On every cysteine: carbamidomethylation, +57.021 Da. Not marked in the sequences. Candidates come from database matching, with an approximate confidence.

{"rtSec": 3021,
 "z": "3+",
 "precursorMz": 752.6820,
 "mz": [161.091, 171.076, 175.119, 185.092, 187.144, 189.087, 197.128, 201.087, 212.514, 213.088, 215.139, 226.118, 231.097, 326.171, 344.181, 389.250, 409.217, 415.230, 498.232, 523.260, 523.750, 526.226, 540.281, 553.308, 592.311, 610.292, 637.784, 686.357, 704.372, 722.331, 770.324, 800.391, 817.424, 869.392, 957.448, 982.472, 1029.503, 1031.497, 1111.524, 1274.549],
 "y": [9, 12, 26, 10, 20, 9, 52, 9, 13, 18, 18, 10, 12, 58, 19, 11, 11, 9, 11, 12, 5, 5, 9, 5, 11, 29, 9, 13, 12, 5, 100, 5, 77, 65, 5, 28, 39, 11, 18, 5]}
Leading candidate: STEAHKTDGFAELVCSNSFR
Assignment confidence: high
Close rivals: none
Modifications: only the fixed ones; Formula: C95H146N28O34S; Calculated mass: 2255.0277 Da; Intensity explained: 48%; Bonds covered: 10 of 19; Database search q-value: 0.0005; Protein: Methylenetetrahydrofolate--tRNA-(uracil-5-)-methyltransferase TrmFO (trmFO, A0A1I7NEB7); Residues: 42-61; Stretches of unproven order: S1-T2, E3-H5, K6-A11, S18-F19
Peak assignments: y_6 at 770.324; y_7 at 869.392; y_5 at 610.292; y_8 at 982.472; y_1 at 175.119; y_9 at 1111.524; internal TE-18 at 213.088; y_4 at 523.260; internal TE at 231.097; b_2-18 at 171.076; y_3 at 409.217; a_5 at 498.232; b_12^2 at 637.784; a_2 at 161.091; b_2 at 189.087; internal EA at 201.087; b_12 at 1274.549; b_5 at 526.226

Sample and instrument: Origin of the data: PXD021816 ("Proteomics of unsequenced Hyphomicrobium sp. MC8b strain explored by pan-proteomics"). Origin (species): Hyphomicrobium sp. MC8b. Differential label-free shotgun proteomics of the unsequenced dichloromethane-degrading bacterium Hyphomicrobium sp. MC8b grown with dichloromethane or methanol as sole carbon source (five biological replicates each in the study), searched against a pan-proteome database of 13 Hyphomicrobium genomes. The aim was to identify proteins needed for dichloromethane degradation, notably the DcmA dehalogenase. Sample conditions: strain: MC8b; material: cells; medium: mineral minimal medium; time: exponential phase; genome: PRJEB40967. Peptides were generated by digestion with trypsin. The instrument was Q Exactive HF.